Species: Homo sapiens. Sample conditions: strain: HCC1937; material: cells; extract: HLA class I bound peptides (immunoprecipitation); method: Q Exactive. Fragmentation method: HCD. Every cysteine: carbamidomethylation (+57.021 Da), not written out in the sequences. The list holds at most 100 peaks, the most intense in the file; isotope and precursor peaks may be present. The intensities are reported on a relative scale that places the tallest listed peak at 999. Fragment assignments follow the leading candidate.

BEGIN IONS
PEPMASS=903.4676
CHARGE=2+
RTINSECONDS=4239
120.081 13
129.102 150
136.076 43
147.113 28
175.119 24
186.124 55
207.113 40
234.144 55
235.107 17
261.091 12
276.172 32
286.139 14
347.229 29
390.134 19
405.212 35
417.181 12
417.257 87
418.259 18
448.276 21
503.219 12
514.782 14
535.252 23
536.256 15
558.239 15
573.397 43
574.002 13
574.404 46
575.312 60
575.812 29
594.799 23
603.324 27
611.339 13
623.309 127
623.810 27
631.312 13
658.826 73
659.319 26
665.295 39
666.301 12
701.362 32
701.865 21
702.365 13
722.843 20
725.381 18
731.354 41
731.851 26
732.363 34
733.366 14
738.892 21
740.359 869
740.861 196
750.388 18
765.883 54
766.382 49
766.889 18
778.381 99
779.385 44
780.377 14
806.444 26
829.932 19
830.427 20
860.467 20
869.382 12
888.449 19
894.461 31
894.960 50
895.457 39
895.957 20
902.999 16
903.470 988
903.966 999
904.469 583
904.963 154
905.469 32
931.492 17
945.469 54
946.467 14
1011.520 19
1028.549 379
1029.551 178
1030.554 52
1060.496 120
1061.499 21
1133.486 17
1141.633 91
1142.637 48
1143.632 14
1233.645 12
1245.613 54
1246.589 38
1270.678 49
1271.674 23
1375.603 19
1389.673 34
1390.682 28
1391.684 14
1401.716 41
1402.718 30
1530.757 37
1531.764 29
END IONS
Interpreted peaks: precursor++ iso1 at 903.966; precursor++ at 903.470; precursor++ iso2 at 904.469; y9+ at 1028.549; y9+ iso1 at 1029.551; b6+ at 778.381; y10+ at 1141.633; y3+ at 417.257; y13++ at 765.883; y9+ iso2 at 1030.554; precursor-NH3++ at 894.960; y13++ iso1 at 766.382; y11+ at 1270.678; y10+ iso1 at 1142.637; b6+ iso1 at 779.385; y12+ at 1401.716; precursor-NH3++ iso1 at 895.457; b5+ at 665.295; y13+ at 1530.757; b3+ at 405.212; b12+ at 1389.673; y12++ at 701.362; b2+ at 276.172; precursor-H2O++ at 894.461; y12+ iso1 at 1402.718; y13+ iso1 at 1531.764; b12+ iso1 at 1390.682; y5+ at 603.324; y1+ at 175.119; y11+ iso1 at 1271.674; y12++ iso1 at 701.865; y7+ at 860.467; y14++ iso1 at 830.427; precursor-NH3++ iso2 at 895.957; y14++ at 829.932; int. EME at 390.134; y9-NH3+ at 1011.520; y3+ iso1 at 418.259; y13++ iso2 at 766.889; b13-H2O++ at 750.388; y8+ at 931.492; y9++ at 514.782; b12+ iso2 at 1391.684; y10+ iso2 at 1143.632; y12++ iso2 at 702.365; imm(F) at 120.081; b5+ iso1 at 666.301; int. EMEL at 503.219
Plausible peptides:
1. FKEMELPAKEADKNR [0.99]
Mods: none; Monoisotopic mass: 1804.9142 Da; Precursor mass error: +3.6 ppm; Matched intensity: 61%; Cleavages seen: 11 of 14; Stretches of unproven order: K9-E10, A11-D12, K13-N14